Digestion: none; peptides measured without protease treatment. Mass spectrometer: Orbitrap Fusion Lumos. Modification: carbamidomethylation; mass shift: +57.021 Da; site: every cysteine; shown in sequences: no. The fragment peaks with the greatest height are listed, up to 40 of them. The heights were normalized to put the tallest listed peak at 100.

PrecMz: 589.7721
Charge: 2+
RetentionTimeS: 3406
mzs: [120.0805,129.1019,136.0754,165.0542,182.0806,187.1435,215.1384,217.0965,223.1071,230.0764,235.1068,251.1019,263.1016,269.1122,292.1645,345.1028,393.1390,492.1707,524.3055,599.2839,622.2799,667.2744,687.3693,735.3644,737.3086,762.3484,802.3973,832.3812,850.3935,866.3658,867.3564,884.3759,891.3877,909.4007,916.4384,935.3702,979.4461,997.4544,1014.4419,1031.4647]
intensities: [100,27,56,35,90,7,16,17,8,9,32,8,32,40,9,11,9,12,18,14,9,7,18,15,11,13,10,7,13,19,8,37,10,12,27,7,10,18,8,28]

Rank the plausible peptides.
FDNDYKTLY
Certainty: 99%

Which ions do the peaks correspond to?
m/z 120.0805: imm. F
m/z 136.0754: imm. Y
m/z 182.0806: y(1)
m/z 187.1435: TL-CO internal
m/z 215.1384: TL internal
m/z 230.0764: DN internal
m/z 235.1068: a(2)
m/z 263.1016: b(2)
m/z 292.1645: YK internal
m/z 345.1028: DND internal
m/z 393.1390: NDY internal
m/z 492.1707: b(4)
m/z 524.3055: y(4)
m/z 687.3693: y(5)
m/z 802.3973: y(6)
m/z 866.3658: b(7)-H2O
m/z 867.3564: b(7)-NH3
m/z 884.3759: b(7)
m/z 916.4384: y(7)
m/z 979.4461: b(8)-H2O
m/z 997.4544: b(8)
m/z 1014.4419: y(8)-NH3
m/z 1031.4647: y(8)

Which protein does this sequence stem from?
Isoleucine--tRNA ligase, cytoplasmic (IARS1, P41252, Homo sapiens), residues 144 to 152.

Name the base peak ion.
The peak at m/z 120.0805 is the ion imm. F, which here means the immonium ion of phenylalanine.

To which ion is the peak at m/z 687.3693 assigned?
Peak at m/z 687.3693, assigned y(5): the last 5 residues (YKTLY), charge 1+.